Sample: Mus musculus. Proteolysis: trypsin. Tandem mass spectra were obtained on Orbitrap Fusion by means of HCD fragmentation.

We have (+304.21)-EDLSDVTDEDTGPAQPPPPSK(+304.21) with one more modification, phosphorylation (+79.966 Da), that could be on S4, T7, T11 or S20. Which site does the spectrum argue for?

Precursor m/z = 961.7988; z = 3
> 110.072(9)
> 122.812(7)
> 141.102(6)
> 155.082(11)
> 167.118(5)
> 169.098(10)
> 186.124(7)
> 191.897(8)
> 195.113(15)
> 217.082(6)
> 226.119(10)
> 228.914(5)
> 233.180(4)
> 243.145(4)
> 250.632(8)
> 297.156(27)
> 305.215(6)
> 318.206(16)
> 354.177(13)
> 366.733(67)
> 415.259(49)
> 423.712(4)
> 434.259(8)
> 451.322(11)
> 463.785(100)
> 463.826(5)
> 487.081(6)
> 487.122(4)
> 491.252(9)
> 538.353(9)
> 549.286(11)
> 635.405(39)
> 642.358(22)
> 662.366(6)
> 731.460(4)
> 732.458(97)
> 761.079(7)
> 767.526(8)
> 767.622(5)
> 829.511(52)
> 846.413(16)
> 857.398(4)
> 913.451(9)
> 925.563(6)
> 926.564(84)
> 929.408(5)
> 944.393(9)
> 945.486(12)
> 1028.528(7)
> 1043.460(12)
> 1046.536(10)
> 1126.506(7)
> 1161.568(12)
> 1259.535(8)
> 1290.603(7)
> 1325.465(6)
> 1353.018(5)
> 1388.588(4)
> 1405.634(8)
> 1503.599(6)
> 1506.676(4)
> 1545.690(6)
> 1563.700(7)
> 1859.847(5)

The observation of b5 at 944.393 and b6 at 1043.460 is consistent with S4 and inconsistent with T7. b5 at 944.393, b6 at 1043.460 and b8 at 1259.535 can be explained by S4 but not by T11. Fits S4, not S20: y6²⁺ at 463.785, y4 at 732.458 and y6 at 926.564. The modification is assigned to S4: (+304.21)-EDLS(+79.97)DVTDEDTGPAQPPPPSK(+304.21).

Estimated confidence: almost certain, 99%
Interpreted peaks: internal-PA-CO at 141.102, internal-GP at 155.082, internal-PP-CO at 167.118, internal-PA at 169.098, internal-PP at 195.113, internal-TD at 217.082, internal-QP at 226.119, internal-PAQ at 297.156, cleaved tag at 305.215, y3²⁺ at 318.206, internal-GPAQ at 354.177, y4²⁺ at 366.733, y5²⁺ at 415.259, b1 at 434.259, y1 at 451.322, y6²⁺ at 463.785, y2 at 538.353, b2 at 549.286, y3 at 635.405, b3 at 662.366, y4 at 732.458, y5 at 829.511, b5-H3PO4 at 846.413, y6 at 926.564, b5 at 944.393, b6-H3PO4 at 945.486, b6 at 1043.460, b7-H3PO4 at 1046.536, b7-H2O at 1126.506, b8-H3PO4 at 1161.568, b8 at 1259.535, b9-H3PO4 at 1290.603, b9 at 1388.588, b10-H3PO4 at 1405.634, b10 at 1503.599, b11-H3PO4 at 1506.676, b12-H3PO4 at 1563.700, b15-H3PO4 at 1859.847